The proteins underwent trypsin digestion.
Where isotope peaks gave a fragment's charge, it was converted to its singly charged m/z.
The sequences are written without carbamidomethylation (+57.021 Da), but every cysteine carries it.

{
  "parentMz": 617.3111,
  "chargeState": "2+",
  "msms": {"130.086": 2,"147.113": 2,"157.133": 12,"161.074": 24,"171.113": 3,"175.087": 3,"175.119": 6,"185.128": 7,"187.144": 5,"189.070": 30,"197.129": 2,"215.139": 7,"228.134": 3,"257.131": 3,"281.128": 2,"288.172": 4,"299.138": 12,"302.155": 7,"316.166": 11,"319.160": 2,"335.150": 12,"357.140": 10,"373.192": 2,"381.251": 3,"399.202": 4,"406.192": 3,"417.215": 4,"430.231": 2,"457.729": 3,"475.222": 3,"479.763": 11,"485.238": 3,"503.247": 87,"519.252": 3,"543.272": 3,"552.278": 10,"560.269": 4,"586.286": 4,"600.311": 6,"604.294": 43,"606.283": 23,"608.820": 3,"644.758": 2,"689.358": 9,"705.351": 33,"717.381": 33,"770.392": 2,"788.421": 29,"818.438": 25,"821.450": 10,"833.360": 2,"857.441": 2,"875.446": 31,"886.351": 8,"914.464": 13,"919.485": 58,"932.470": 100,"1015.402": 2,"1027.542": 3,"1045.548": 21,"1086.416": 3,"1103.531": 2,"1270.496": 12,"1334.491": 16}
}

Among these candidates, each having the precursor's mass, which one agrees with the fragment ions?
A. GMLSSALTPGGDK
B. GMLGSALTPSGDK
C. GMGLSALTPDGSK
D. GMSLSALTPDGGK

B, i.e. GMLGSALTPSGDK.

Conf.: 0.99
Identified fragments:
932.470 y10
503.247 y5
604.294 y6
717.381 y7
875.446 y9
189.070 b2
788.421 y8
161.074 a2
1045.548 y11
914.464 y10-H2O
157.133 internal AL-CO
357.140 internal PSGD
302.155 b3
185.128 internal AL
215.139 internal LT
187.144 internal LT-CO
586.286 y6-H2O
171.113 internal LG
406.192 y4
485.238 y5-H2O
457.729 y10-H2O^2
1027.542 y11-H2O
147.113 y1
770.392 y8-H2O
319.160 y3
857.441 y9-H2O
197.129 internal LT-H2O
130.086 y1-NH3